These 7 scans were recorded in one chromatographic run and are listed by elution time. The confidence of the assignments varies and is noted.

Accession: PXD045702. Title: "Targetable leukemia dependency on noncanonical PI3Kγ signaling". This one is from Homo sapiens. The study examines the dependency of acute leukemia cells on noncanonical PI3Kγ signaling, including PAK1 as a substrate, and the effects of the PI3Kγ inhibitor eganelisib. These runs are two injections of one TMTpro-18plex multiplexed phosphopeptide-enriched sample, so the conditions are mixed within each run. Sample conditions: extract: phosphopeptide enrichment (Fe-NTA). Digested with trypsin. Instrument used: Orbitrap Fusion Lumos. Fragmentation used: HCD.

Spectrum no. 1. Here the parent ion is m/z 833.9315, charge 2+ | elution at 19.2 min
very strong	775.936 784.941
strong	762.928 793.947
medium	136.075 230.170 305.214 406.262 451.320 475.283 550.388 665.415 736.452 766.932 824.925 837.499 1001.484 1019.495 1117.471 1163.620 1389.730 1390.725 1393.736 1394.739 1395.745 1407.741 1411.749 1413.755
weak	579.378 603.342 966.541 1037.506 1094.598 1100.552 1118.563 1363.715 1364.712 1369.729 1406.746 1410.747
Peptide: (tmtpro)-TS(ph)QETADVK(tmtpro) (99%)
Modifications: a TMTpro tag on the N-terminus, phosphorylation on S2 and a TMTpro tag on K9; Error: +0.8 ppm; Share of listed intensity explained: 46%; Protein: Nuclear pore complex protein Nup93 (NUP93, Q8N1F7); Location: 51-59
Fragment assignments:
305.21,tag ion
406.26,b1+
451.32,y1+
475.28,b2-H3PO4+
550.39,y2+
603.34,b3-H3PO4+
665.42,y3+
736.45,y4+
784.94,prec-H3PO4++
824.93,prec-H2O++
837.50,y5+
966.54,y6+
1019.50,b7-H3PO4+
1094.60,y7+
1117.47,b7+
1118.56,b8-H3PO4+
1163.62,y8-H3PO4+

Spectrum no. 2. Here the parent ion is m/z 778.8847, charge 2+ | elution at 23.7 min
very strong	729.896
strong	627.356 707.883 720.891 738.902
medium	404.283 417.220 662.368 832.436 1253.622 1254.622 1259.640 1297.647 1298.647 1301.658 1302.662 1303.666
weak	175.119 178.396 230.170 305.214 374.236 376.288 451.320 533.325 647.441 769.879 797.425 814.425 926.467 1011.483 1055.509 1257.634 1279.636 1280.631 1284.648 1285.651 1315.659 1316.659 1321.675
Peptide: (tmtpro)-VEETS(ph)PLGNAR (95%)
Modifications: a TMTpro tag on the N-terminus and phosphorylation on S5; Error: -1.2 ppm; Share of listed intensity explained: 48%; Protein: NK-tumor recognition protein (NKTR, P30414); Location: 1142-1152
Fragment assignments:
175.12,y1+
305.21,tag ion
376.29,a1+
404.28,b1+
417.22,y4+
533.33,b2+
627.36,y6+
662.37,b3+
729.90,prec-H3PO4++
769.88,prec-H2O++
797.43,y8-H3PO4+
832.44,b5-H3PO4+
926.47,y9-H3PO4+
1055.51,y10-H3PO4+

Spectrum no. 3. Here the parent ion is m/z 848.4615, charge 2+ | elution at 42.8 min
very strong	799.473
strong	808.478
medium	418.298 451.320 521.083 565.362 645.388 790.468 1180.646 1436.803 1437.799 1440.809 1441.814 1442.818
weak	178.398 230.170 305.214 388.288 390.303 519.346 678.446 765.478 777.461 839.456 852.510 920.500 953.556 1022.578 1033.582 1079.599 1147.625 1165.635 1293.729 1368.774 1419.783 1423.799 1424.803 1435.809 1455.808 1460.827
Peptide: (tmtpro)-LTGS(ph)TSSLNK(tmtpro) (98%)
Modifications: a TMTpro tag on the N-terminus, phosphorylation on S4 and a TMTpro tag on K10; Error: -1.0 ppm; Share of listed intensity explained: 58%; Protein: Exocyst complex component 1 (EXOC1, Q9NV70); Location: 467-476
Fragment assignments:
305.21,tag ion
390.30,a1+
418.30,b1+
451.32,y1+
519.35,b2+
565.36,y2+
645.39,b4-H3PO4+
678.45,y3+
765.48,y4+
799.47,prec-H3PO4++
839.46,prec-H2O++
852.51,y5+
920.50,b7-H3PO4+
953.56,y6+
1022.58,y7-H3PO4+
1033.58,b8-H3PO4+
1079.60,y8-H3PO4+
1147.63,b9-H3PO4+
1180.65,y9-H3PO4+

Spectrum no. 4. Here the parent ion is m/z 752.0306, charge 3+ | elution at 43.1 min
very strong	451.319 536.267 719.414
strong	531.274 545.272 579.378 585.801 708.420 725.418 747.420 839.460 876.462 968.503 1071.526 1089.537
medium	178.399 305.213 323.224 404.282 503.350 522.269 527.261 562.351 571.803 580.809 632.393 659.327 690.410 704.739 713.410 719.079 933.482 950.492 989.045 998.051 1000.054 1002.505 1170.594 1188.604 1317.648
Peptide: (tmtpro)-VVEDEGS(ph)SVEMEQK(tmtpro) (70%); (tmtpro)-VVEDEGSS(ph)VEMEQK(tmtpro) (25%)
Localization is not certain.
Protein: Coiled-coil domain-containing protein 82 (CCDC82, Q8N4S0); Location: 213-226
Fragment assignments under the best match:
305.21,tag ion
404.28,b1+
451.32,y1+
503.35,b2+
562.35,y2-NH3+
579.38,y2+
632.39,b3+
690.41,y3-H2O+
708.42,y3+
747.42,b4+
839.46,y4+
876.46,b5+
933.48,b6+
950.49,y5-H2O+
968.50,y5+
1002.51,b7-H3PO4+
1089.54,b8-H3PO4+
1188.60,b9-H3PO4+
1317.65,b10-H3PO4+

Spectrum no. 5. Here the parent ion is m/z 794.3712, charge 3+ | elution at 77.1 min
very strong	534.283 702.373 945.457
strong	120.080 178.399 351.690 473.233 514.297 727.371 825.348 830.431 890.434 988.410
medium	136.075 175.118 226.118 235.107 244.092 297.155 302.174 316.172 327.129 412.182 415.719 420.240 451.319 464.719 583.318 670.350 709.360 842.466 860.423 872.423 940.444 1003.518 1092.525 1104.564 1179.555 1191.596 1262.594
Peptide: (tmtpro)-DNPAQDFSTLYGSS(ph)PLER (98%)
Modifications: a TMTpro tag on the N-terminus and phosphorylation on S14; Error: +0.4 ppm; Share of listed intensity explained: 73%; Protein: Mediator of RNA polymerase II transcription subunit 1 (MED1, Q15648); Location: 651-668
Fragment assignments:
120.08,Imm-F
136.08,Imm-Y
175.12,y1+
235.11,int(FS)
244.09,int(QD)
297.16,int(PAQ)
412.18,int(PAQD)
420.24,b1+
514.30,y4+
534.28,b2+
583.32,y5-H3PO4+
670.35,y6-H3PO4+
702.37,b4+
727.37,y7-H3PO4+
825.35,y7+
830.43,b5+
890.43,y8-H3PO4+
945.46,b6+
988.41,y8+
1003.52,y9-H3PO4+
1092.53,b7+
1104.56,y10-H3PO4+
1179.56,b8+
1191.60,y11-H3PO4+
1262.59,b9-H2O+

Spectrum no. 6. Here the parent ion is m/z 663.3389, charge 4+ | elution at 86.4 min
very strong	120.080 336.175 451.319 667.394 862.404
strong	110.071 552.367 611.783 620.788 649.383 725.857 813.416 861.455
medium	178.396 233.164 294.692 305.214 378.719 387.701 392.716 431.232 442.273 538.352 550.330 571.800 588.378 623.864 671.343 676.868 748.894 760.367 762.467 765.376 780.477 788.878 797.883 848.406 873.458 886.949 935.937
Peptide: (tmtpro)-REMAS(ph)PPSPLSGEFLDTK(tmtpro) (98%)
Modifications: a TMTpro tag on the N-terminus, phosphorylation on S5 and a TMTpro tag on K18; Error: -4.0 ppm; Share of listed intensity explained: 74%
Fragment assignments:
120.08,Imm-F
305.21,tag ion
431.23,b5-H3PO4++
451.32,y1+
552.37,y2+
571.80,b8-H3PO4++
611.78,b8-H2O++
620.79,b8++
649.38,y3-H2O+
667.39,y3+
676.87,b10-H3PO4++
725.86,b10++
748.89,b12-H3PO4++
760.37,b11-H2O++
762.47,y4-H2O+
780.48,y4+
788.88,b12-H2O++
797.88,b12++
813.42,b13-H3PO4++
861.46,b5-H3PO4+
862.40,b13++
886.95,b14-H3PO4++
935.94,b14++

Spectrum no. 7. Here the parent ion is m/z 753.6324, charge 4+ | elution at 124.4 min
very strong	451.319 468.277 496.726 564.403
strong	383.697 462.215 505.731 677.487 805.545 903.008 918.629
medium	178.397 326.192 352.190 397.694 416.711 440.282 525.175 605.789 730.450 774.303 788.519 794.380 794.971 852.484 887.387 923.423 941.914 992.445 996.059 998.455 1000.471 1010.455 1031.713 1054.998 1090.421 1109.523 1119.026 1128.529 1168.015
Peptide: (tmtpro)-YPS(ph)C(cam)ESVTDEYAGHLIQILK(tmtpro) (99%)
Modifications: a TMTpro tag on the N-terminus, phosphorylation on S3, carbamidomethylation on C4 and a TMTpro tag on K20; Error: -0.1 ppm; Share of listed intensity explained: 66%; Protein: A-kinase anchor protein 11 (AKAP11, Q9UKA4); Location: 1335-1354
Fragment assignments:
440.28,a1+
451.32,y1+
468.28,b1+
564.40,y2+
677.49,y3+
730.45,y10++
788.52,y4-NH3+
794.38,b4-H3PO4+
794.97,y11++
805.55,y4+
852.48,y12++
903.01,y13++
918.63,y5+
923.42,b5-H3PO4+
941.91,b14-H3PO4++
996.06,y15++
998.46,b15-H3PO4++
1010.46,b6-H3PO4+
1031.71,y6+
1055.00,b16-H3PO4++
1090.42,b6-H2O+
1109.52,b7-H3PO4+
1119.03,b17-H3PO4++
1168.02,b17++